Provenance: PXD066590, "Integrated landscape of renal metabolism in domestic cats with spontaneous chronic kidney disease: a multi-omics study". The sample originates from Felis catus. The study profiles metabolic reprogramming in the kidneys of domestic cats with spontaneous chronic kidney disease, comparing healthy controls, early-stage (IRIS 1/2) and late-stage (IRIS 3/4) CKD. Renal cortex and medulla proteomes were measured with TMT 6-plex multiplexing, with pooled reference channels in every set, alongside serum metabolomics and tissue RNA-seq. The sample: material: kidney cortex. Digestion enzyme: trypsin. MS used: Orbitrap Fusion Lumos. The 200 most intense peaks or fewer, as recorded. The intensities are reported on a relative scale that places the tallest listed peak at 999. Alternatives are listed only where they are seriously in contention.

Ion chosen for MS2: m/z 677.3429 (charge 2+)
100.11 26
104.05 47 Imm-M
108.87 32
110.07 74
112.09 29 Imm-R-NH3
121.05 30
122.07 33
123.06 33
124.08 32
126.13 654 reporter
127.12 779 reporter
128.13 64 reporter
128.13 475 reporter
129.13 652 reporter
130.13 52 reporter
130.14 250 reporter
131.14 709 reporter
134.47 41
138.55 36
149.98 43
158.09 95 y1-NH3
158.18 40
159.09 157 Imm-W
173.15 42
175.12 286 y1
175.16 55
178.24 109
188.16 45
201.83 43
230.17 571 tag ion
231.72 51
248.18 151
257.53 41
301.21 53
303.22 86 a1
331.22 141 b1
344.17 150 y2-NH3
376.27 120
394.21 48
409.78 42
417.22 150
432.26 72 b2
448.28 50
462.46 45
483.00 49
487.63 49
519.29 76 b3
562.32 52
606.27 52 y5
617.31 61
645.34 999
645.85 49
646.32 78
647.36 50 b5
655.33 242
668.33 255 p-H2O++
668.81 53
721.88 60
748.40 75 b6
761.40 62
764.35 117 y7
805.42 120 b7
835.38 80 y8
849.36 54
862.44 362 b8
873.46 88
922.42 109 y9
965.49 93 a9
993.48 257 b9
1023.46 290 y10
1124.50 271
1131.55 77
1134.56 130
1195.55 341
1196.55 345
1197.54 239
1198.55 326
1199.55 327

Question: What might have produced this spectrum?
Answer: [+229.1629]-TTSAGTGGMWR [very strong]

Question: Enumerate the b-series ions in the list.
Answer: b1, b2, b3, b5, b6, b7, b8 and b9.

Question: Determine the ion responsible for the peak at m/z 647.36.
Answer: Assignment for m/z 647.36: b5, i.e. the first 5 residues (TTSAG), charge 1+.

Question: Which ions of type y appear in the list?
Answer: y1, y5, y7, y8, y9 and y10.